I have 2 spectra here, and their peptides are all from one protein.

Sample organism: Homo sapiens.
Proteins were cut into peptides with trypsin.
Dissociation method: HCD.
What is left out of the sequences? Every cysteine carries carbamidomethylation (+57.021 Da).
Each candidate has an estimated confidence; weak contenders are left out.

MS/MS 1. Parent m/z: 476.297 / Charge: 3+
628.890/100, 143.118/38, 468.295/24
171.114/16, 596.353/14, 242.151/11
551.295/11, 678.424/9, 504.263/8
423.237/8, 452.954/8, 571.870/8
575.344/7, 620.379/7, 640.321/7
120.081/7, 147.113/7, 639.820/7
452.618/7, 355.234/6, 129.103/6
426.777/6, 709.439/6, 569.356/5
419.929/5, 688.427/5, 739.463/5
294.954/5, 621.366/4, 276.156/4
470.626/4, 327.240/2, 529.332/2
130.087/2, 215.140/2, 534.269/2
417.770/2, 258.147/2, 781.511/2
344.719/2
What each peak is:
y1 147.113
y2 276.156
y5 575.344
y6 688.427
y6++ 344.719
y10++ 571.870
y11++ 628.890
y12++ 678.424
y12+++ 452.618
b2 171.114
b7 739.463
b8++ 426.777
y1-H2O 129.103
y1-NH3 130.087
y2-H2O 258.147
y11-NH3++ 620.379
b8-H2O++ 417.770
a2 143.118
precursor-NH3+++ 470.626
y12+++ 13C 452.954
Best hit: AVNIRGKLVSLEK
Confidence: 0.99

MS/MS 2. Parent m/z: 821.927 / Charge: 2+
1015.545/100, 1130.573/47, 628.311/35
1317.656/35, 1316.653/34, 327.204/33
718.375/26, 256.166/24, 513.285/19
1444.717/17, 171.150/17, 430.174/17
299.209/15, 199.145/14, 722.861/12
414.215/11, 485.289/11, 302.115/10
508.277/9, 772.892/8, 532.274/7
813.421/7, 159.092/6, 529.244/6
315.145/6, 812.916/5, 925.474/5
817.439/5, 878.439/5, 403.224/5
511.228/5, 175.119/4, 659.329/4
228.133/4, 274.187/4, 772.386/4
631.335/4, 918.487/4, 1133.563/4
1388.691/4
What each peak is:
y1 175.119
y2 274.187
y3 403.224
y4 532.274
y5 631.335
y6 718.375
y7 817.439
y8 918.487
y9 1015.545
y9++ 508.277
y10 1130.573
y11 1316.653
y13 1444.717
y13++ 722.861
y14++ 772.386
b2 199.145
b3 256.166
b4 327.204
b5 513.285
b6 628.311
b9 925.474
a2 171.150
a4 299.209
a5 485.289
precursor-H2O++ 812.916
precursor-NH3++ 813.421
internal VGA 228.133
internal WD 302.115
internal GAW 315.145
internal VGAW 414.215
internal GAWD 430.174
Imm-W 159.092
y11 13C 1317.656
Best hit: VVGAWDPTVSVEEVR
Confidence: 0.99

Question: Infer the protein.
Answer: Glutathione peroxidase 7 (GPX7, Q96SL4).

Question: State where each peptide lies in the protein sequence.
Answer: AVNIRGKLVSLEK (30-42), VVGAWDPTVSVEEVR (155-169).

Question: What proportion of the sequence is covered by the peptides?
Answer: They cover 28 of 187 residues (15%).